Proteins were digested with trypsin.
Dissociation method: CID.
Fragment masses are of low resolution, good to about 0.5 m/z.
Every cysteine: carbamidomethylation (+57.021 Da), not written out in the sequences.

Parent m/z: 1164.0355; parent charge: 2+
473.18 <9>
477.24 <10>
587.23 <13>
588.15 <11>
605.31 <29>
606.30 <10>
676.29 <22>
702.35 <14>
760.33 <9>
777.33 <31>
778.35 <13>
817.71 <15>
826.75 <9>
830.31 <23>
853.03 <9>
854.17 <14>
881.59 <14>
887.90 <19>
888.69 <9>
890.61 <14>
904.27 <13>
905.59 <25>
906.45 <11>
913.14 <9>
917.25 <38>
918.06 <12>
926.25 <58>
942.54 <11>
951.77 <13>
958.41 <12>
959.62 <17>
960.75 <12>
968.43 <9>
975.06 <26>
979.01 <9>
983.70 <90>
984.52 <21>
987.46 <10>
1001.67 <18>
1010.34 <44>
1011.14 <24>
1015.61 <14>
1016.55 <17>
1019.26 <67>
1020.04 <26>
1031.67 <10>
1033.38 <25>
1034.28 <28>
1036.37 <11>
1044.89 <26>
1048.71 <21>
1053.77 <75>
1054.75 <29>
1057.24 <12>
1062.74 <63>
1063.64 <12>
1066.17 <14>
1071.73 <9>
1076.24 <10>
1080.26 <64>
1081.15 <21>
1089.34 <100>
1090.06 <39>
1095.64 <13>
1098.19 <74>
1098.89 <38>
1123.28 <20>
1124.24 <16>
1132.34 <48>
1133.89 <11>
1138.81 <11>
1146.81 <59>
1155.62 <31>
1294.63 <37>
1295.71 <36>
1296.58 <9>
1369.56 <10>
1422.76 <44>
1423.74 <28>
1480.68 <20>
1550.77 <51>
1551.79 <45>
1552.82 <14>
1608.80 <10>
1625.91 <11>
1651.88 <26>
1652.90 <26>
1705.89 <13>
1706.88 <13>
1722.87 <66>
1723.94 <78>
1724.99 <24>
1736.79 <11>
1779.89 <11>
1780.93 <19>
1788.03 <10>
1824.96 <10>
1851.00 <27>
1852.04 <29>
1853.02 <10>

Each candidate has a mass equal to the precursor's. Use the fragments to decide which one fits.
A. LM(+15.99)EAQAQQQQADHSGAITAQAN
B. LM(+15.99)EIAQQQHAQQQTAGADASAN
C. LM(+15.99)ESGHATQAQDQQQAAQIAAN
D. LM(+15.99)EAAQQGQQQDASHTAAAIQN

Answer: B (LM(+15.99)EIAQQQHAQQQTAGADASAN). Matched ions (b and y): 5 for A, 29 for B, 8 for C and 5 for D.

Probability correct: 0.99
Matched peaks:
m/z 477.24: y5
m/z 587.23: y7-H2O
m/z 605.31: y7
m/z 606.30: y7 13C
m/z 676.29: y8
m/z 702.35: b6
m/z 760.33: y9-NH3
m/z 777.33: y9
m/z 778.35: y9 13C
m/z 830.31: b7
m/z 913.14: y18²⁺
m/z 926.25: b17²⁺
m/z 958.41: b8
m/z 983.70: b18²⁺
m/z 1019.26: b19²⁺
m/z 1033.38: y11
m/z 1062.74: b20²⁺
m/z 1095.64: b9
m/z 1098.19: b21²⁺
m/z 1294.63: b11
m/z 1295.71: b11 13C
m/z 1369.56: y14
m/z 1422.76: b12
m/z 1423.74: b12 13C
m/z 1480.68: y15-NH3
m/z 1550.77: b13
m/z 1551.79: b13 13C
m/z 1651.88: b14
m/z 1652.90: b14 13C
m/z 1705.89: b15-NH3
m/z 1706.88: b15-NH3 13C
m/z 1722.87: b15
m/z 1723.94: b15 13C
m/z 1736.79: y17-NH3
m/z 1779.89: b16
m/z 1824.96: y18
m/z 1851.00: b17
m/z 1852.04: b17 13C